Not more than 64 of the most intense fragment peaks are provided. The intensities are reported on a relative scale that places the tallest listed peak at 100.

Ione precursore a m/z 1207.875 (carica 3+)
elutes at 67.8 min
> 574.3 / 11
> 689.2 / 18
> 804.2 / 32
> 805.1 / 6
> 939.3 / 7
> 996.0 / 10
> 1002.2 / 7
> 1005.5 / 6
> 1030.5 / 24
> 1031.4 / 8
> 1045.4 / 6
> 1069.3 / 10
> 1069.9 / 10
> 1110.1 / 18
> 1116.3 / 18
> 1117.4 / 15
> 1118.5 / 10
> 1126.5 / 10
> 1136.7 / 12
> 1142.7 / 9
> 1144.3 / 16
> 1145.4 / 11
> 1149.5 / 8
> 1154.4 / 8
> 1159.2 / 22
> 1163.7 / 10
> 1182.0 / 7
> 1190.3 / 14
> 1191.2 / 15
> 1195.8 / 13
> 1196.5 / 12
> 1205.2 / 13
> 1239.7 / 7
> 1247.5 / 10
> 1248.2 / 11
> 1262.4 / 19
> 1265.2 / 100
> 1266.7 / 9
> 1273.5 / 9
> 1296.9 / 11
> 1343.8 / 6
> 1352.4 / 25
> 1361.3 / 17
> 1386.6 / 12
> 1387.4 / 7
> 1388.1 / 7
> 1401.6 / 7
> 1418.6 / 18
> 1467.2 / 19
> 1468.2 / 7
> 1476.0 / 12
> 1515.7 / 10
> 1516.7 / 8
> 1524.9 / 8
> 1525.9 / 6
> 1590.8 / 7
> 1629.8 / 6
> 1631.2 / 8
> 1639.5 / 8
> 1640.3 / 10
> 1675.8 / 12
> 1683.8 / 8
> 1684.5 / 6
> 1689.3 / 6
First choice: [TMT6plex]-DNDDDQSDK[TMT6plex]GTYT[Phospho]IELENPNSEEVEAR (less likely, 30%); [TMT6plex]-DNDDDQSDK[TMT6plex]GT[Phospho]YTIELENPNSEEVEAR (less likely, 25%); [TMT6plex]-DNDDDQS[Phospho]DK[TMT6plex]GTYTIELENPNSEEVEAR (less likely, 25%)
Positional isomers that this scan does not fully resolve.
Neutral mass: 3620.603 Da
What each peak is for the leading candidate:
> 574.3 / 11 (b3)
> 689.2 / 18 (b4)
> 804.2 / 32 (b5)
> 805.1 / 6 (b5 13C)
> 939.3 / 7 (?)
> 996.0 / 10 (?)
> 1002.2 / 7 (?)
> 1005.5 / 6 (b14-H3PO4++)
> 1030.5 / 24 (y9)
> 1031.4 / 8 (y9 13C)
> 1045.4 / 6 (?)
> 1069.3 / 10 (?)
> 1069.9 / 10 (b15-H3PO4++)
> 1110.1 / 18 (?)
> 1116.3 / 18 (b8-H2O)
> 1117.4 / 15 (b8-H2O 13C)
> 1118.5 / 10 (?)
> 1126.5 / 10 (b16-H3PO4++ or y10-H2O)
> 1136.7 / 12 (?)
> 1142.7 / 9 (?)
> 1144.3 / 16 (y10)
> 1145.4 / 11 (y10 13C)
> 1149.5 / 8 (?)
> 1154.4 / 8 (?)
> 1159.2 / 22 (?)
> 1163.7 / 10 (?)
> 1182.0 / 7 (?)
> 1190.3 / 14 (?)
> 1191.2 / 15 (?)
> 1195.8 / 13 (y19-H3PO4++)
> 1196.5 / 12 (?)
> 1205.2 / 13 (?)
> 1239.7 / 7 (b17++)
> 1247.5 / 10 (b18-H3PO4++)
> 1248.2 / 11 (?)
> 1262.4 / 19 (?)
> 1265.2 / 100 (?)
> 1266.7 / 9 (?)
> 1273.5 / 9 (y11)
> 1296.9 / 11 (b18++ or y21-H3PO4++)
> 1343.8 / 6 (?)
> 1352.4 / 25 (?)
> 1361.3 / 17 (?)
> 1386.6 / 12 (y12)
> 1387.4 / 7 (?)
> 1388.1 / 7 (?)
> 1401.6 / 7 (?)
> 1418.6 / 18 (?)
> 1467.2 / 19 (y23++)
> 1468.2 / 7 (?)
> 1476.0 / 12 (?)
> 1515.7 / 10 (y13)
> 1516.7 / 8 (y13 13C)
> 1524.9 / 8 (y24++)
> 1525.9 / 6 (?)
> 1590.8 / 7 (?)
> 1629.8 / 6 (?)
> 1631.2 / 8 (?)
> 1639.5 / 8 (?)
> 1640.3 / 10 (?)
> 1675.8 / 12 (?)
> 1683.8 / 8 (?)
> 1684.5 / 6 (?)
> 1689.3 / 6 (?)

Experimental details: The biological material was derived from Homo sapiens. The sample: strain: HEK293T; material: cells; extract: phosphopeptide enrichment (Fe-NTA); fraction: 3. Enzymatic digestion was performed using trypsin. Spectra from Orbitrap Fusion Lumos, fragmentation method CID. Fragment m/z values are accurate only to about 0.5.